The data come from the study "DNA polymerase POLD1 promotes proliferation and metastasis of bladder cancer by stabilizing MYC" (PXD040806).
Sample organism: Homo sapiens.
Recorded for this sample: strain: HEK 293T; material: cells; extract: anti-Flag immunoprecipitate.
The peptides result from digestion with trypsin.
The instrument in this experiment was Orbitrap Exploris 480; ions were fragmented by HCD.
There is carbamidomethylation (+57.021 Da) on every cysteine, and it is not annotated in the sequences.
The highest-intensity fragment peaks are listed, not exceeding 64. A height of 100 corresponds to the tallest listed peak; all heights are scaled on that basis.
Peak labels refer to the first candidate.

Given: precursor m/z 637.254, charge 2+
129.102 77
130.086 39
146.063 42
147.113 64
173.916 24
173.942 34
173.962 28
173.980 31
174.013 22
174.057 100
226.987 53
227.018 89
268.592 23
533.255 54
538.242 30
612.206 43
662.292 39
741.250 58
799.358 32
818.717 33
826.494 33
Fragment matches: 147.113 is y1 +K | 533.255 is y5 | 662.292 is y6 +E | 799.358 is y7 +H | 174.057 is b1 +[Acetyl]-M | 612.206 is b5 | 741.250 is b6 +E | 129.102 is y1-H2O | 130.086 is y1-NH3 | 146.063 is a1
Ranking: {"[Acetyl]-MDDAHESPSDK": "very strong"}
Share of listed intensity explained: 58%
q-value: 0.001
Protein: Transcription initiation factor TFIID subunit 11 (TAF11, Q15544)
Location: 1-11
Protein's organism: Homo sapiens
Neutral mass: 1272.493 Da
Order taken from the database: D2-A4, S7-D10